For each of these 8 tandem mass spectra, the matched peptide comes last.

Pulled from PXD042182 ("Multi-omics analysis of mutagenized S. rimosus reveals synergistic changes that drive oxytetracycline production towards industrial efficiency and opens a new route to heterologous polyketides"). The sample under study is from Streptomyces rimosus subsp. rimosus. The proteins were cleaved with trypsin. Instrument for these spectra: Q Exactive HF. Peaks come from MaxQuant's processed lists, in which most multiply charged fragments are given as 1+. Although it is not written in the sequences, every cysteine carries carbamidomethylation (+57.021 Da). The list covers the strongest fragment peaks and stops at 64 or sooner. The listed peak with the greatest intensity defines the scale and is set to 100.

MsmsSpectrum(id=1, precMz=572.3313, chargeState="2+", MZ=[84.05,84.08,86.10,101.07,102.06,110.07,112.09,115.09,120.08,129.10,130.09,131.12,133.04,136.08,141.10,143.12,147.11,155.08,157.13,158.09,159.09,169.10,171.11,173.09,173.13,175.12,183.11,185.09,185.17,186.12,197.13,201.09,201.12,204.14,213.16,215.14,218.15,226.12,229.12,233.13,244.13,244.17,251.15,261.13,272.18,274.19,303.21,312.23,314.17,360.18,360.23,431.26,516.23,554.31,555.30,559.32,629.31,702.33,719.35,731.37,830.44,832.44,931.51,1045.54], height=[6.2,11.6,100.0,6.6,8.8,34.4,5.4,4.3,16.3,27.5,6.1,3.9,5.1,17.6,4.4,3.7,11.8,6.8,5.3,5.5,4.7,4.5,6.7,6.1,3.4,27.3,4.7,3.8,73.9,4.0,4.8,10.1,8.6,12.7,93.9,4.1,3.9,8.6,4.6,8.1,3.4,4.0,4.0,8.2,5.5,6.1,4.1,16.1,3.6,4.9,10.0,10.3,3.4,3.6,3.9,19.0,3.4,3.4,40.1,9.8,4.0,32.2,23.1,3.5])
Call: VLVLCGAAGVGK
Confidence: 0.99
Explained peaks: y1+ at 147.11, y2+ at 204.14, y3+ at 303.21, y4+ at 360.23, y5+ at 431.26, y7+ at 559.32, y8+ at 719.35, y8++ at 360.18, y9+ at 832.44, y10+ at 931.51, b2+ at 213.16, b3+ at 312.23, y1-H2O+ at 129.10, y1-NH3+ at 130.09, y2-H2O+ at 186.12, y8-NH3+ at 702.33, a2+ at 185.17, imm. K-NH3 at 84.08, imm. L/I at 86.10, imm. C(cam) at 133.04

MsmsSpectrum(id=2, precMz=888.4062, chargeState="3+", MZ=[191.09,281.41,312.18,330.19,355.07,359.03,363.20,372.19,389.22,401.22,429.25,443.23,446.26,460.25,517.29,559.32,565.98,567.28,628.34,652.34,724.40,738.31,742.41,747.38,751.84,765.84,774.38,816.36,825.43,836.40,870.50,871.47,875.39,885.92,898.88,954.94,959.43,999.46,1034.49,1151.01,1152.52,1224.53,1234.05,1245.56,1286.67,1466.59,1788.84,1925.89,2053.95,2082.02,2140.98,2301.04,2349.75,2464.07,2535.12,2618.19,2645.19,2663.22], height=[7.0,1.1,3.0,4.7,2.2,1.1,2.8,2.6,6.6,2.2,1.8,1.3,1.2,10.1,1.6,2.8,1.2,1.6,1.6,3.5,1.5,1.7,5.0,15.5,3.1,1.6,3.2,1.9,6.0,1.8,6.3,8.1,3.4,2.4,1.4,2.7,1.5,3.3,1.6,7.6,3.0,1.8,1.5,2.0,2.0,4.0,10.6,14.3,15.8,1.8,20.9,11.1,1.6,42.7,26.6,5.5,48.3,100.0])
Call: KAYCSGAHSCTHGLVTADTEEGRR
Confidence: 0.99
Explained peaks: y4+ at 517.29, y6+ at 747.38, y9+ at 1034.49, y10++ at 567.28, y12++ at 652.34, y16+ at 1788.84, y17+ at 1925.89, y19+ at 2053.95, y20+ at 2140.98, y21+ at 2301.04, y21++ at 1151.01, y22+ at 2464.07, y23+ at 2535.12, b3+ at 363.20, b8+ at 875.39, b14++ at 765.84, y16-H2O++ at 885.92, y17-NH3++ at 954.94, precursor+ at 2663.22

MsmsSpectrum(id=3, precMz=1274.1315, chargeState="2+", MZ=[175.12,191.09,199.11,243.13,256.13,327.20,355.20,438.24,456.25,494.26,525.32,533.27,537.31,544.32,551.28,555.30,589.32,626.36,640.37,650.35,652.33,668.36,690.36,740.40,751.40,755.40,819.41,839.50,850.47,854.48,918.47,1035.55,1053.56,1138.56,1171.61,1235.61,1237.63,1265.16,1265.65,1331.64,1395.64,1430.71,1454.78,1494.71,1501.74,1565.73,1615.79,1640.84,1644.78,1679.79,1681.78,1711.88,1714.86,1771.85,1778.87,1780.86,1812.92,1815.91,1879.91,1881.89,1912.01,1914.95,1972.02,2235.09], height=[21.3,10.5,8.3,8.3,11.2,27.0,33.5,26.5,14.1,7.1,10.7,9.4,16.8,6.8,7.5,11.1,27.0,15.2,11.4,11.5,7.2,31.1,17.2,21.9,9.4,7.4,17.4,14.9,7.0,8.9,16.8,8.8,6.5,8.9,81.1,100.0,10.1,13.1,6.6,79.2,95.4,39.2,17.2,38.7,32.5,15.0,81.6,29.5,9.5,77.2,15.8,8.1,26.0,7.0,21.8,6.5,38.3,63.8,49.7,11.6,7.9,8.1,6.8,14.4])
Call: ELAPTGVTVNAVCPGYVETPM(+15.99)AVR
Confidence: 0.99
Explained peaks: y1+ at 175.12, y5+ at 589.32, y6+ at 690.36, y7+ at 819.41, y8+ at 918.47, y10+ at 1138.56, y11+ at 1235.61, y12+ at 1395.64, y13+ at 1494.71, y14+ at 1565.73, y15+ at 1679.79, y16+ at 1778.87, y17+ at 1879.91, b2+ at 243.13, b7+ at 668.36, b11+ at 1053.56, y5-CH4SO+ at 525.32, y6-CH4SO+ at 626.36, y7-CH4SO+ at 755.40, y8-CH4SO+ at 854.48, y11-CH4SO+ at 1171.61, y12-CH4SO+ at 1331.64, y13-CH4SO+ at 1430.71, y14-CH4SO+ at 1501.74, y15-CH4SO+ at 1615.79, y16-CH4SO+ at 1714.86, y17-CH4SO+ at 1815.91, b5-H2O+ at 494.26, b6-H2O+ at 551.28, b7-H2O+ at 650.35, b8-H2O+ at 751.40, b9-H2O+ at 850.47, b11-H2O+ at 1035.55, a7+ at 640.37, internal PT at 199.11, internal PTG at 256.13, internal PTGV at 355.20, internal PTGVT at 456.25

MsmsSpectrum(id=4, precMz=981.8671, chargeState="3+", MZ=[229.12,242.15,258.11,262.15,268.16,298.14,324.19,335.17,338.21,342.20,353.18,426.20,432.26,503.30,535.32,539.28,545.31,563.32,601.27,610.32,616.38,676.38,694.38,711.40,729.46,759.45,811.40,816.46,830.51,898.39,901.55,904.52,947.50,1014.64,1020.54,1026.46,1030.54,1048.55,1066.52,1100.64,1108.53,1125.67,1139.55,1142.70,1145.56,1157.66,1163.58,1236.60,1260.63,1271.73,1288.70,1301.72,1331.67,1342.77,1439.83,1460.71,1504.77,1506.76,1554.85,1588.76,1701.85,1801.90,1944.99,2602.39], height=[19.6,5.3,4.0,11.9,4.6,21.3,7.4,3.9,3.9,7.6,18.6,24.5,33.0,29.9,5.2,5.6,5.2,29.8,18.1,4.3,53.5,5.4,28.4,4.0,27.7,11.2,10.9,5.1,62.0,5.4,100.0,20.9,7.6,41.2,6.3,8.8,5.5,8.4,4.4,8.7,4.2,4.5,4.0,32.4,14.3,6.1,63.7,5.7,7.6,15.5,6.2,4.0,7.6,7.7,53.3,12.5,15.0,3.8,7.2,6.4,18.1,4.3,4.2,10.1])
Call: EVLPPGTPLPVGMTDPAEQLATIIAGLSR
Confidence: 0.99
Explained peaks: y2+ at 262.15, y4+ at 432.26, y5+ at 503.30, y6+ at 616.38, y7+ at 729.46, y8+ at 830.51, y9+ at 901.55, y10+ at 1014.64, y11+ at 1142.70, y12+ at 1271.73, y13+ at 1342.77, y14+ at 1439.83, y15+ at 1554.85, y20++ at 1020.54, y26+ at 2602.39, b2+ at 229.12, b3+ at 342.20, b7+ at 694.38, b9+ at 904.52, b11+ at 1100.64, b12+ at 1157.66, b13+ at 1288.70, b15+ at 1504.77, b18+ at 1801.90, y11-NH3+ at 1125.67, b3-H2O+ at 324.19, internal QL at 242.15, internal EQ at 258.11, internal PAE at 298.14, internal PPGT at 353.18, internal PAEQ at 426.20, internal PAEQL at 539.28, internal PPGTPL at 563.32, internal PVGMTD at 601.27, internal PAEQLA at 610.32

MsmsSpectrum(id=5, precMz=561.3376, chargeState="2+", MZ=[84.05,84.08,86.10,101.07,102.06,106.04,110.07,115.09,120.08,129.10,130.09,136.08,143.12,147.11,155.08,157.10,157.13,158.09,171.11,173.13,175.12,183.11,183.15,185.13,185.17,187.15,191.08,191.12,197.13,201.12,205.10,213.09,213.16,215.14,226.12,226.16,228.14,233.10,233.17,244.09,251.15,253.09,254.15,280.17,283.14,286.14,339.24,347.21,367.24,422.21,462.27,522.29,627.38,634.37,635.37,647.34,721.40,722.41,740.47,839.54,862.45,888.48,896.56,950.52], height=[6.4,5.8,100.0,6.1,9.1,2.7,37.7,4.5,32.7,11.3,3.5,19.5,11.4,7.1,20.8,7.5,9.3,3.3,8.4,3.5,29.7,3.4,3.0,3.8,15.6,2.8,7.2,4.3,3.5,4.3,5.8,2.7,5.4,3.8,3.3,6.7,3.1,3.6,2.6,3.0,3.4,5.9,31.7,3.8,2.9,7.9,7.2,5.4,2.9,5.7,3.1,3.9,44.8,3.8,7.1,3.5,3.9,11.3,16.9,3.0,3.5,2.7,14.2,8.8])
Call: GAPGVIPELLR
Confidence: 0.99
Explained peaks: y1+ at 175.12, y5+ at 627.38, y6+ at 740.47, y7+ at 839.54, y8+ at 896.56, b3+ at 226.12, b4+ at 283.14, y1-NH3+ at 158.09, a2+ at 101.07, internal PGV at 254.15, internal PGVI at 367.24, imm. E-H2O at 84.05, imm. L/I at 86.10, imm. E at 102.06

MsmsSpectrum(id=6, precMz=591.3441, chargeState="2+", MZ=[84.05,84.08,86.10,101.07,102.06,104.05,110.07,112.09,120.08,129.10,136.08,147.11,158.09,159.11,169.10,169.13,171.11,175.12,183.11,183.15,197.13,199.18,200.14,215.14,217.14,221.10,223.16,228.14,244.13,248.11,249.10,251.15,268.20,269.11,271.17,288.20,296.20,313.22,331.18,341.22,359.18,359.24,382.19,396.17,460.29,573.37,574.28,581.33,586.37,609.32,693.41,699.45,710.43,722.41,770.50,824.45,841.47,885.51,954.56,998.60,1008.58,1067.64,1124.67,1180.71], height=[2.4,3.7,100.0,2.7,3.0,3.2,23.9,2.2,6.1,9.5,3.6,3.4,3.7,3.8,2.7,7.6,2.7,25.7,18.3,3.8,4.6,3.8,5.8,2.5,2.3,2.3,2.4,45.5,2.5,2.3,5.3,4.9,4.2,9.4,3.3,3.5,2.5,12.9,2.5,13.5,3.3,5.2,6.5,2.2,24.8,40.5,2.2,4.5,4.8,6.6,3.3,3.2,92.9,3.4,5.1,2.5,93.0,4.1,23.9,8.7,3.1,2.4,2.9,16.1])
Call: GGLIMHLTALR
Confidence: 0.99
Explained peaks: y1+ at 175.12, y2+ at 288.20, y3+ at 359.24, y4+ at 460.29, y5+ at 573.37, y6+ at 710.43, y7+ at 841.47, y8+ at 954.56, y9+ at 1067.64, y10+ at 1124.67, b3+ at 228.14, b4+ at 341.22, b6+ at 609.32, b7+ at 722.41, y1-NH3+ at 158.09, y2-NH3+ at 271.17, y6-NH3+ at 693.41, y7-NH3+ at 824.45, a3+ at 200.14, a4+ at 313.22, a6+ at 581.33, internal GL at 171.11, internal LT-H2O at 197.13, internal LT at 215.14, internal HL-CO at 223.16, internal HL at 251.15, internal MH at 269.11, internal IMH at 382.19, imm. L/I at 86.10, imm. M at 104.05, imm. H at 110.07, imm. R-NH3 at 112.09

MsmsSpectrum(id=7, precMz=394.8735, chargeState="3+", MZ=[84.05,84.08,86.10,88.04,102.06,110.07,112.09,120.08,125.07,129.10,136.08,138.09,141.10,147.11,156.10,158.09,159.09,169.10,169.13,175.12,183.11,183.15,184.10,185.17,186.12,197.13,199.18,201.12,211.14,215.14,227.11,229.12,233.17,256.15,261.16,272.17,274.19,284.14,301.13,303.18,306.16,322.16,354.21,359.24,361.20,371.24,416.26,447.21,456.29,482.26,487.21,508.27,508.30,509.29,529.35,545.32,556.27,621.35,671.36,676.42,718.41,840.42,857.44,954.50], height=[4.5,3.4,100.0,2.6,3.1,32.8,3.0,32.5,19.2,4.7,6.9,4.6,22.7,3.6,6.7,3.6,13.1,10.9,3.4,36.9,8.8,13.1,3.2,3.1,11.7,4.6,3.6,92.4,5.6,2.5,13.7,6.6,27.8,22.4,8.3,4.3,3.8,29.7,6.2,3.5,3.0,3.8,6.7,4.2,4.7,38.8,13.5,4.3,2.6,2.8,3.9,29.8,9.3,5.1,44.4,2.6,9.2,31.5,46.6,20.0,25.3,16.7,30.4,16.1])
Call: DLPWYHPVR
Confidence: 0.99
Explained peaks: y1+ at 175.12, y2+ at 274.19, y3+ at 371.24, y3++ at 186.12, y4+ at 508.30, y5+ at 671.36, y6+ at 857.44, y7+ at 954.50, b2+ at 229.12, y1-NH3+ at 158.09, y3-NH3+ at 354.21, y6-NH3+ at 840.42, a1+ at 88.04, a2+ at 201.12, internal PV-CO at 169.13, internal LP-CO at 183.15, internal PV at 197.13, internal LP at 211.14, internal PW-CO at 256.15, internal PW at 284.14, internal YH at 301.13, internal PWY at 447.21, internal WYH at 487.21, imm. L/I at 86.10, imm. H at 110.07, imm. R-NH3 at 112.09, imm. Y at 136.08, imm. W at 159.09

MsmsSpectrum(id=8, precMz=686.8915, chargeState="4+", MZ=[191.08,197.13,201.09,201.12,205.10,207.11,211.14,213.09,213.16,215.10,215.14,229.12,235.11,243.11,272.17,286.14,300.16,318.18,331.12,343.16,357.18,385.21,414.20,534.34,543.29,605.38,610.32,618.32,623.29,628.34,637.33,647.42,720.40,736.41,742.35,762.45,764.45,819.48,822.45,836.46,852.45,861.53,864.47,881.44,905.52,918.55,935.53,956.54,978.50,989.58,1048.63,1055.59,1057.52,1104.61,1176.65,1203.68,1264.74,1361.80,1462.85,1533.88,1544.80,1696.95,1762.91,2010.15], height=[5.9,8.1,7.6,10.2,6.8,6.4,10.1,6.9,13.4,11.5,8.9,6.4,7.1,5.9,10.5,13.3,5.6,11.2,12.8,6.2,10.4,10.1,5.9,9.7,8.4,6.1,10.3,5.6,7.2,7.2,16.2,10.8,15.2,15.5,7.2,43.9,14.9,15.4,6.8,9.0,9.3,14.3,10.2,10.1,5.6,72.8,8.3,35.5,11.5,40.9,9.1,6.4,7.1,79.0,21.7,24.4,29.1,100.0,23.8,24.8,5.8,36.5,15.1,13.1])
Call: VLASQHVSLLYATPPLLEAIAERPR
Confidence: 0.90
Explained peaks: y2+ at 272.17, y11+ at 1264.74, y12+ at 1361.80, y13+ at 1462.85, y14+ at 1533.88, y15+ at 1696.95, y16++ at 905.52, y18+ at 2010.15, b2+ at 213.16, b8+ at 822.45, b9+ at 935.53, b10+ at 1048.63